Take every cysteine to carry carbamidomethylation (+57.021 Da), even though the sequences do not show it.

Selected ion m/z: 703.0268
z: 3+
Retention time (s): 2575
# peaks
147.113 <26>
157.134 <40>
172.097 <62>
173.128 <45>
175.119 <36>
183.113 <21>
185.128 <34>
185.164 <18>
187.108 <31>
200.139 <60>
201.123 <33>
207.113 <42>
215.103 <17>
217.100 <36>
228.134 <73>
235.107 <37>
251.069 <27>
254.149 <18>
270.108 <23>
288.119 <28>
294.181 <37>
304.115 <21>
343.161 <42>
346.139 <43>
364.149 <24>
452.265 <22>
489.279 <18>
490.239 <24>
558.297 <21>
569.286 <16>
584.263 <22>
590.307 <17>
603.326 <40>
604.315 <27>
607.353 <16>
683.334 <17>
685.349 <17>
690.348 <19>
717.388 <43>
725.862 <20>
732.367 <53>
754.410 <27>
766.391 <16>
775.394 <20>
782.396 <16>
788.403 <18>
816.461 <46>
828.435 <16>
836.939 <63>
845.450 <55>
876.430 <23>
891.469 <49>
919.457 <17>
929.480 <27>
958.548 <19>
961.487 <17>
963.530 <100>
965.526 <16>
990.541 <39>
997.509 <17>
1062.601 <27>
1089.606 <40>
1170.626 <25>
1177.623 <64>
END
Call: FSEAPGDSNIVVHFAIEFK - 0.90
Elemental formula: C98H143N23O29 | Precursor mass error: +7.8 ppm | Intensity explained: 29%
Peak assignments: y15^2 (836.939) | y7 (891.469) | b3-H2O (346.139) | a2 (207.113) | y9 (1089.606) | y8 (990.541) | y2 (294.181) | b2 (235.107) | b2-H2O (217.100) | int SEA (288.119) | y6 (754.410) | y1 (147.113) | b3 (364.149) | int PGD (270.108) | int PGDSNI (584.263) | y14^2 (788.403) | y5 (607.353) | y15-NH3^2 (828.435)

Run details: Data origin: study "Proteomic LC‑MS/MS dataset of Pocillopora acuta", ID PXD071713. Origin (species): Pocillopora acuta. Sample conditions: material: whole larvae (pool of 10); time: planula larva. Protease: trypsin. For these measurements the instrument was Q Exactive HF and fragmentation was done by HCD.